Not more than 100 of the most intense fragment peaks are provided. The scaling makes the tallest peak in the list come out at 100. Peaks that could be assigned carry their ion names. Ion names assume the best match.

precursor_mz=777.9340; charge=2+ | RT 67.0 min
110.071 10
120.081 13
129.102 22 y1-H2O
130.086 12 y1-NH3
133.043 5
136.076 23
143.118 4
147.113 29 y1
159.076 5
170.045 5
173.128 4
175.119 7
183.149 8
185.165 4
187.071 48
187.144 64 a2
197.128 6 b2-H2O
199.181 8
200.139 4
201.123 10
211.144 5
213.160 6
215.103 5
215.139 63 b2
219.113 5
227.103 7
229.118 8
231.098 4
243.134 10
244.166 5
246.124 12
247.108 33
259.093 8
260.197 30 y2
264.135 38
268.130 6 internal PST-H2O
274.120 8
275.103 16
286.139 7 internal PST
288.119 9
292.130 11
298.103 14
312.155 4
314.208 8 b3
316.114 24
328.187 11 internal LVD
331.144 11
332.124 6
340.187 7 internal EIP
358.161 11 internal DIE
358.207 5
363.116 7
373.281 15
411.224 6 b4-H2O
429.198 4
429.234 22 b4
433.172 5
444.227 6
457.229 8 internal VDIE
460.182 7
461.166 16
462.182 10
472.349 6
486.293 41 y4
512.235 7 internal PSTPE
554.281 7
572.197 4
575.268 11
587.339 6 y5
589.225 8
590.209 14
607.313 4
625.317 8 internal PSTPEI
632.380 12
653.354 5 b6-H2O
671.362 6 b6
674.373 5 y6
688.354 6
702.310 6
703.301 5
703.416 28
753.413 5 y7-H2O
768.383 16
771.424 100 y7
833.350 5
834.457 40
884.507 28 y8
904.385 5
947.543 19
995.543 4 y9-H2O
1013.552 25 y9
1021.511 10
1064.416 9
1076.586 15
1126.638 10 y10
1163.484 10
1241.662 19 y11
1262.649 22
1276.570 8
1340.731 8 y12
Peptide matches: {"TLVDIEIPSTPEIK": 0.99}
PTMs: none | Elemental formula: C70H119N15O24 | Precursor error: -1.2 ppm | Bond coverage: 11 of 13 | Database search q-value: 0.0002 | Precursor neutral mass: 1553.853 Da | Order taken from the database: T1-L2, P11-E12

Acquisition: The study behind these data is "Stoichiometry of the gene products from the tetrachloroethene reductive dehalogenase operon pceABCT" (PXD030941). The sample material stems from Dehalobacter restrictus. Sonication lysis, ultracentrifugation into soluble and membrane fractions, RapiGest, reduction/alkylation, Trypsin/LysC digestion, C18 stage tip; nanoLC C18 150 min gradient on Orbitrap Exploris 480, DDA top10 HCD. Cleavage enzyme: trypsin. Run on Orbitrap Exploris 480, fragmented with HCD.